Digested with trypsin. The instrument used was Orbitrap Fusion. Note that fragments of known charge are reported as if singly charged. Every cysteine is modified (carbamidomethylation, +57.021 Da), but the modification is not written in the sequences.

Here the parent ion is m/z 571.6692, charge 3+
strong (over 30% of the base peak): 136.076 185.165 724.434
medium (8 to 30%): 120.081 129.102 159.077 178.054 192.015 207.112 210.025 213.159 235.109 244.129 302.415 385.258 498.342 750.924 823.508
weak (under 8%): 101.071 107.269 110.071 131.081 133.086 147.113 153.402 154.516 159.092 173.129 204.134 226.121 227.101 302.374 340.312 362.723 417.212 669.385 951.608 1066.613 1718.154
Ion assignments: {"y6+": 724.434, "Imm-Y": 136.076, "a2+": 185.165, "b2+": 213.159, "y4+": 498.342, "y7+": 823.508, "internal-YA": 235.109, "internal-YA-CO": 207.112, "y3+": 385.258, "internal-DK": 244.129, "internal-AS": 159.077, "y13++": 750.924, "internal-PE": 227.101, "y9+": 1066.613, "y12++": 669.385, "y8+": 951.608, "y6++": 362.723, "internal-AS-CO": 131.081}
Candidate: VLYASLDKVPELPIR (0.99)
Modifications: none
Calculated mass: 1711.9873 Da
Explained intensity: 70%
Observed mass: 1711.986 Da